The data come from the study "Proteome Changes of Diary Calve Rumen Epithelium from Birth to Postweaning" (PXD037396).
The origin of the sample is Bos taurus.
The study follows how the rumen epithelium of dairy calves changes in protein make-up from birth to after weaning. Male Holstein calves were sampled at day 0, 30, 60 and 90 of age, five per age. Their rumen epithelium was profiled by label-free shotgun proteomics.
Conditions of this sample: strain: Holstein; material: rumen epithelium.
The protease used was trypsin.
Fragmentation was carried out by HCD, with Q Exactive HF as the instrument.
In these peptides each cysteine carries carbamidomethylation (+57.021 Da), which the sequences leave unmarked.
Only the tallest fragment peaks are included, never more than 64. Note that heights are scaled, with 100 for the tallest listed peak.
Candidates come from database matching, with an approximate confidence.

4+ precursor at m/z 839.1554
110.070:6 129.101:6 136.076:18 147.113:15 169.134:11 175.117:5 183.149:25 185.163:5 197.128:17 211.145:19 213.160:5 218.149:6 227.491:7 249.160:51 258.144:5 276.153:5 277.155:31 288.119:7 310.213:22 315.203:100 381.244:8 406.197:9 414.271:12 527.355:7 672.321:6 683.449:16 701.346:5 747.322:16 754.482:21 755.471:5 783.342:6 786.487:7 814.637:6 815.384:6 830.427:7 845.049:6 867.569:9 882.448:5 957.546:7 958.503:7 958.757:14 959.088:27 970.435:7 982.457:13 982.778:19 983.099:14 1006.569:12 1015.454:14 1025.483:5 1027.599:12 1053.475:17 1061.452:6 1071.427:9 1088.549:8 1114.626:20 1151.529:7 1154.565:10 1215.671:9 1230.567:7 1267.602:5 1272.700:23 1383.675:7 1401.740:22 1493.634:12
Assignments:
y25^3 isotope: 959.088
b3: 310.213
immonium Y: 136.076
b2: 197.128
y13^2: 747.322
y1: 147.113
y27^3: 1015.454
y25^3: 958.757
y26^3: 982.457
y13: 1493.634
a2: 169.134
y9: 1071.427
y1-H2O: 129.101
y22^3: 845.049
immonium H: 110.070
y2: 276.153
y2-H2O: 258.144
Peptide: VPLVAPEDLRDDIIENAPTSHTEEYSGEEK, 90%
Precursor error: -0.6 ppm
Bond coverage: 9 of 29
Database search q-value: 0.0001
Organism: Bos taurus